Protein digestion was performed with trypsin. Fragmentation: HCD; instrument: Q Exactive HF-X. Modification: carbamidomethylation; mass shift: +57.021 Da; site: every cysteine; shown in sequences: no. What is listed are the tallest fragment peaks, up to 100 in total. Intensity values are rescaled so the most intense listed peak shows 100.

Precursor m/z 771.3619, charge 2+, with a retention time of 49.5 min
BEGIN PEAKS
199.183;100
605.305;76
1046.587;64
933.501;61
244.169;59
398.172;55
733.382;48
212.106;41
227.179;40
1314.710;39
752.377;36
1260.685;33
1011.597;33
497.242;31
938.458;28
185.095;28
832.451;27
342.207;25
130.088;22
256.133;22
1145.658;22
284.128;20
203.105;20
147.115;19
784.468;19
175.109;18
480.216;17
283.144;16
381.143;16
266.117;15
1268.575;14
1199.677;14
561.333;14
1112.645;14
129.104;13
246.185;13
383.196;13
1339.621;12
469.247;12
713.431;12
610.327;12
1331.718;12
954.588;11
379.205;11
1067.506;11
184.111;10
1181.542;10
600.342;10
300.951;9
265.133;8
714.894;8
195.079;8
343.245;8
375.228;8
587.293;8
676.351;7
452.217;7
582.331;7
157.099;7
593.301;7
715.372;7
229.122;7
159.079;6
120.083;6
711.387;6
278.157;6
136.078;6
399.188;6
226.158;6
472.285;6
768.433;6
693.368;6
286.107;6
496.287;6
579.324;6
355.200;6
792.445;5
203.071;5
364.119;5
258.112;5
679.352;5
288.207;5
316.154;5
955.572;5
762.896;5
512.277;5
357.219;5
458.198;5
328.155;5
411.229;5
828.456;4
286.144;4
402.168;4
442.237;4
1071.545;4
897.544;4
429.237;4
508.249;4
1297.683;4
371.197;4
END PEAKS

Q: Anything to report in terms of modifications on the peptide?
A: No modifications to list.

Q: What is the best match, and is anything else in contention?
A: TTASNEWFPETMK (firm)

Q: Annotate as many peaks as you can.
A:
120.083: imm. F
129.104: y(1)-H2O
130.088: y(1)-NH3
147.115: y(1)
175.109: a(2)
185.095: b(2)-H2O
203.105: b(2)
256.133: b(3)-H2O
278.157: y(2)
328.155: int. PET
379.205: y(3)
402.168: int. ASNE
458.198: b(5)-NH3
508.249: y(4)
587.293: y(5)-H2O
605.305: y(5)
752.377: y(6)
938.458: y(7)
1067.506: y(8)
1181.542: y(9)
1268.575: y(10)
1339.621: y(11)
Probably co-isolated: NPADVLTVGDSVEVK/2 at m/z 771.91, with b(2) 212.106, y(2) 246.185, b(3) 283.144, y(3) 375.228, b(4) 398.172, b(5) 497.242, y(5) 561.333, b(6) 610.327, y(7) 733.382, y(8) 832.451, y(9) 933.501, y(10) 1046.587, y(11) 1145.658, y(12) 1260.685, y(13) 1331.718